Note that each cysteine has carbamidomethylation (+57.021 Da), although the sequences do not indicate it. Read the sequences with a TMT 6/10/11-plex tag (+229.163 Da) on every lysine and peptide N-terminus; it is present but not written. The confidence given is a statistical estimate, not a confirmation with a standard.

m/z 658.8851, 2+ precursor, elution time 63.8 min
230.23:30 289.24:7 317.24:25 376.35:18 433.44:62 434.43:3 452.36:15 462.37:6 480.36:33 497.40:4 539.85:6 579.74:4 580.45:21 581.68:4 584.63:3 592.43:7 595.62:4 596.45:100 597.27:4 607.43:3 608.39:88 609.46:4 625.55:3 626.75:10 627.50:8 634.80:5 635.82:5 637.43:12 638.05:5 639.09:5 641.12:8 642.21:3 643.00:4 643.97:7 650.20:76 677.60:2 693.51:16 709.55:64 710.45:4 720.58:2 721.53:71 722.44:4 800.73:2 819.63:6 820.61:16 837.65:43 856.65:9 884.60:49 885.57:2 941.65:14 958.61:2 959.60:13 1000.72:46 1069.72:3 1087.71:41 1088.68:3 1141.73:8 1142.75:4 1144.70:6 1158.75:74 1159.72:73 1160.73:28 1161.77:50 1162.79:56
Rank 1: SYQLYGK
Assignment confidence: 99%
Molecular formula: C56[13C]8H99N11[15N]2O16 | Error: +1.1 ppm | Share of listed intensity explained: 61% | Protein match: Centrosome-associated protein 350 (CEP350, Q5VT06) | Protein's organism: Homo sapiens | Residues the ladder does not order: none
Marked peaks:
* 376.35 = y1
* 433.44 = y2
* 596.45 = y3
* 709.55 = y4
* 837.65 = y5
* 1000.72 = y6
* 317.24 = b1
* 480.36 = b2
* 608.39 = b3
* 721.53 = b4
* 884.60 = b5
* 941.65 = b6
* 819.63 = y5-H2O
* 820.61 = y5-NH3
* 462.37 = b2-H2O
* 289.24 = a1
* 452.36 = a2
* 580.45 = a3
* 693.51 = a4
* 856.65 = a5
* 650.20 = prec-H2O^2
* 434.43 = y2 M+1
* 597.27 = y3 M+1
* 609.46 = b3 M+1
* 710.45 = y4 M+1
* 722.44 = b4 M+1
* 885.57 = b5 M+1

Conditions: Sampled organism(s): Homo sapiens. Conditions of this sample: run type: fraction series; strain: Jurkat; material: cells; health: T-cell acute lymphoblastic leukemia cell line; time: 4 hours; tmt channels: vehicle (DMSO) x3, ALV1 1 µM, ALV2 1 µM; fraction: 18. The digestion used trypsin. Fragmentation: CID; instrument: Orbitrap Fusion Lumos. The fragment scans are low resolution (about ±0.5 m/z).